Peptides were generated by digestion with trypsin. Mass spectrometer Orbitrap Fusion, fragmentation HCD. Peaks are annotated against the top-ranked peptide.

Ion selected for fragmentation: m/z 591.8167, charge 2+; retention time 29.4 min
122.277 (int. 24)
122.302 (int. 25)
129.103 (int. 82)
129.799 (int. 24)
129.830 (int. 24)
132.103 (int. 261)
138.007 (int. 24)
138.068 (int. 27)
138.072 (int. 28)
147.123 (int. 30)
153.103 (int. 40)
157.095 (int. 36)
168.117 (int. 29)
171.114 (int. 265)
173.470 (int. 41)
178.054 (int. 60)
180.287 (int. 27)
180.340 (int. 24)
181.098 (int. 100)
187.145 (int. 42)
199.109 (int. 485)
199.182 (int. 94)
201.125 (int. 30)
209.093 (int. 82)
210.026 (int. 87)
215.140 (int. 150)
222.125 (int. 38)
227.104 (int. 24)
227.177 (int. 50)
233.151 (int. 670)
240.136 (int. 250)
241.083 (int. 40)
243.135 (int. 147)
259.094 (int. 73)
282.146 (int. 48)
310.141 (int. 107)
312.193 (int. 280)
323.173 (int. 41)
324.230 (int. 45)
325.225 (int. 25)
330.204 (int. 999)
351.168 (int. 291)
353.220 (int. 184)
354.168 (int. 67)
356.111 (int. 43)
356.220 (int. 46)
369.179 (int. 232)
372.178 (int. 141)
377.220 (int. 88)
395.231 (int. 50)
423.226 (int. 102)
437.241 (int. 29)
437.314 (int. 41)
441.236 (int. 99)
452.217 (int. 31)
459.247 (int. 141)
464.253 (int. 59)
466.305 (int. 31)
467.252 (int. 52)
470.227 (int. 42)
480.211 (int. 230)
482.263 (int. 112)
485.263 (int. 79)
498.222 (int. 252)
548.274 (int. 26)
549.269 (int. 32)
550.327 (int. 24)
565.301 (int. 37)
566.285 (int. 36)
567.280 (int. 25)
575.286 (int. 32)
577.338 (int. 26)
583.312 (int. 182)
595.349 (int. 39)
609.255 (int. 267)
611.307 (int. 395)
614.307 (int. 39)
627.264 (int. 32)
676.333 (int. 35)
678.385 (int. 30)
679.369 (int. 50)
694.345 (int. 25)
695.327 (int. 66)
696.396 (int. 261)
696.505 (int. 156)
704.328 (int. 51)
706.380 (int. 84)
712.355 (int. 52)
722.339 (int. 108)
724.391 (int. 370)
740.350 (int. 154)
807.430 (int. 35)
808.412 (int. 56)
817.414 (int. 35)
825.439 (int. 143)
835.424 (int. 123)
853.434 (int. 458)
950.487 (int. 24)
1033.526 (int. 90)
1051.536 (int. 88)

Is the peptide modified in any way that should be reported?
Yes. Reportable: cyclisation to pyroglutamate on the N-terminus.

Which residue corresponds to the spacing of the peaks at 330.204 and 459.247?
The gap amounts to 129.043; the matching residue is glutamate (E) at residue mass 129.043.

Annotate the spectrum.
| m/z | ion |
|---|---|
| 132.103 | y1 +L |
| 233.151 | y2 +T |
| 330.204 | y3 +P |
| 459.247 | y4 +E |
| 240.136 | b2 +(pyro)-QK |
| 369.179 | b3 +E |
| 498.222 | b4 +E |
| 611.307 | b5 +L |
| 724.391 | b6 +L |
| 853.434 | b7 +E |
| 950.487 | b8 +P |
| 1051.536 | b9 +T |
| 215.140 | y2-H2O |
| 312.193 | y3-H2O |
| 441.236 | y4-H2O |
| 222.125 | b2-H2O |
| 351.168 | b3-H2O |
| 480.211 | b4-H2O |
| 706.380 | b6-H2O |
| 835.424 | b7-H2O |
| 1033.526 | b9-H2O |
| 470.227 | a4 |
| 696.396 | a6 |
| 825.439 | a7 |
| 583.312 | p-NH3++ |
| 171.114 | internal PT-CO |
| 181.098 | internal PT-H2O |
| 199.109 | internal PT |
| 199.182 | internal LL-CO |
| 209.093 | internal EP-H2O |
| 227.104 | internal EP |
| 227.177 | internal LL |
| 241.083 | internal EE-H2O |
| 243.135 | internal EL |
| 259.094 | internal EE |
| 354.168 | internal EEL-H2O |
| 356.220 | internal ELL |
| 372.178 | internal EEL |
| 485.263 | internal EELL |

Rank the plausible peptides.
(pyro)-QKEELLEPTL
Posterior probability: 99%
Close rivals: n/a

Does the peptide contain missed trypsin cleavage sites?
The chain stayed uncut after K2, which makes 1.